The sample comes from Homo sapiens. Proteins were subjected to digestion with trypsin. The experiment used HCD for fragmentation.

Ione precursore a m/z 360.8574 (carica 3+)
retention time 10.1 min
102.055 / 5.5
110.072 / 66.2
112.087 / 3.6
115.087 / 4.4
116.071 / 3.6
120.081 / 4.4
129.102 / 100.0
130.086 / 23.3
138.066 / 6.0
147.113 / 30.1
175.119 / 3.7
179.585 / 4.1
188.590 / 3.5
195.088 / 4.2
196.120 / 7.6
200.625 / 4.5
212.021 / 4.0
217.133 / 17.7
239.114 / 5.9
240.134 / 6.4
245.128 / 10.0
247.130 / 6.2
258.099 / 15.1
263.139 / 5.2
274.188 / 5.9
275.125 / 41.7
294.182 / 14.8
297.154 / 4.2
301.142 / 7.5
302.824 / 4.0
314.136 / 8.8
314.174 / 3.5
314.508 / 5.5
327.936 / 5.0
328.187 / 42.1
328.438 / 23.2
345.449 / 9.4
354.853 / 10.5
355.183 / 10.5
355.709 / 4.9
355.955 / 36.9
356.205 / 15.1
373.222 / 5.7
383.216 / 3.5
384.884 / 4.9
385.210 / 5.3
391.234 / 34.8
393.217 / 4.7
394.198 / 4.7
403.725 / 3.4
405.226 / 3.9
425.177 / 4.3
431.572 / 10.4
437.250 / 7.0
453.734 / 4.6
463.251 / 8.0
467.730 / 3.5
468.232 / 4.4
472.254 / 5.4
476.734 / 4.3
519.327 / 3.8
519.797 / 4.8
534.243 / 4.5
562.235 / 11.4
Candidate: HHTGEKPFK
Probability: 99%
Alternatives: none close
Modified residues: none
Molecular formula: C49H73N15O13
Theoretical neutral mass: 1079.5512 Da
Error: -0.8 ppm
Organism: Homo sapiens
Neutral mass: 1079.550 Da
Order not shown by the fragments: G4-E5
Labelled peaks: [(102.06, "immonium E"), (110.07, "immonium H"), (120.08, "immonium F"), (129.10, "y_1-H2O+"), (130.09, "y_1-NH3+"), (138.07, "b_2++"), (147.11, "y_1+"), (179.59, "b_3-H2O++"), (188.59, "b_3++"), (196.12, "y_3++"), (217.13, "internal-PF-CO"), (239.11, "internal-HT"), (245.13, "internal-PF"), (247.13, "a_2+"), (275.13, "b_2+"), (294.18, "y_2+"), (354.85, "precursor-H2O+++"), (355.18, "precursor-NH3+++"), (373.22, "y_3-H2O+"), (391.23, "y_3+"), (394.20, "b_7++"), (403.73, "y_7++"), (425.18, "internal-HTGE"), (463.25, "y_8-H2O++"), (467.73, "b_8++"), (472.25, "y_8++"), (519.33, "y_4+"), (534.24, "a_5+"), (562.24, "b_5+")]